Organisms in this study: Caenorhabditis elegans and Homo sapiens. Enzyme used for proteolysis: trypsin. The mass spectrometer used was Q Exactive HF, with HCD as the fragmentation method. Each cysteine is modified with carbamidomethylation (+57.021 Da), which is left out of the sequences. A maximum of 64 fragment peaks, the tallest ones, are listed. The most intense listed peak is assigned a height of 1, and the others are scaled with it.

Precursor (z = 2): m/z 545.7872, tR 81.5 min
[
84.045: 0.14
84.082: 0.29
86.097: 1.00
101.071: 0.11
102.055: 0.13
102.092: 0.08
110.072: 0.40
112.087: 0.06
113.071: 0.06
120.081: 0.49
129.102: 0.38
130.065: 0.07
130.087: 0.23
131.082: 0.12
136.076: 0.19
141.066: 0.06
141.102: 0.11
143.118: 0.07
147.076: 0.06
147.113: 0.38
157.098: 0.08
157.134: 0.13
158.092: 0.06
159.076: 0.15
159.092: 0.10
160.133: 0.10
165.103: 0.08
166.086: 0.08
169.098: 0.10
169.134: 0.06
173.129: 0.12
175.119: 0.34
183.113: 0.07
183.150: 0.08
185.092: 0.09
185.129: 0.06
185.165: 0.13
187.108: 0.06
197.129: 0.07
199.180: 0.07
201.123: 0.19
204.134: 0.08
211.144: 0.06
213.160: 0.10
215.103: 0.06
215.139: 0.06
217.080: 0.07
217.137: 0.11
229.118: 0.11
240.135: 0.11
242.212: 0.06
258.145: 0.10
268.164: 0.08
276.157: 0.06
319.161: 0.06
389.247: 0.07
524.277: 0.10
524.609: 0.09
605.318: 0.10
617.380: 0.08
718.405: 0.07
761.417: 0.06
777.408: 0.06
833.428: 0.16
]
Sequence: GTVDISELEK
Estimated probability: 0.99
Elemental formula: C46H79N11O19
Calculated monoisotopic mass: 1089.5554 Da
Explained intensity: 40%
Backbone bonds with an ion: 6 of 9
Protein match: ABC1 atypical kinase-like domain-containing protein (CELE_Y32H12A.7, A0A8S4QBT6)
Position in protein: 213-222
Species: Caenorhabditis elegans
Order not shown by the fragments: G1-T2, S6-L8
Fragment matches:
[
84.045: 0.14 = E-H2O immonium
84.082: 0.29 = K-NH3 immonium
86.097: 1.00 = L/I immonium
101.071: 0.11 = none
102.055: 0.13 = E immonium
102.092: 0.08 = none
110.072: 0.40 = none
112.087: 0.06 = none
113.071: 0.06 = none
120.081: 0.49 = none
129.102: 0.38 = y1-H2O
130.065: 0.07 = none
130.087: 0.23 = y1-NH3
131.082: 0.12 = a2
136.076: 0.19 = none
141.066: 0.06 = b2-H2O
141.102: 0.11 = none
143.118: 0.07 = none
147.076: 0.06 = none
147.113: 0.38 = y1
157.098: 0.08 = none
157.134: 0.13 = none
158.092: 0.06 = none
159.076: 0.15 = b2
159.092: 0.10 = none
160.133: 0.10 = none
165.103: 0.08 = none
166.086: 0.08 = none
169.098: 0.10 = none
169.134: 0.06 = none
173.129: 0.12 = none
175.119: 0.34 = none
183.113: 0.07 = none
183.150: 0.08 = none
185.092: 0.09 = none
185.129: 0.06 = none
185.165: 0.13 = none
187.108: 0.06 = none
197.129: 0.07 = none
199.180: 0.07 = none
201.123: 0.19 = none
204.134: 0.08 = none
211.144: 0.06 = none
213.160: 0.10 = none
215.103: 0.06 = none
215.139: 0.06 = none
217.080: 0.07 = none
217.137: 0.11 = none
229.118: 0.11 = none
240.135: 0.11 = b3-H2O
242.212: 0.06 = none
258.145: 0.10 = b3
268.164: 0.08 = none
276.157: 0.06 = y2
319.161: 0.06 = none
389.247: 0.07 = none
524.277: 0.10 = none
524.609: 0.09 = none
605.318: 0.10 = y5
617.380: 0.08 = none
718.405: 0.07 = y6
761.417: 0.06 = none
777.408: 0.06 = none
833.428: 0.16 = y7
]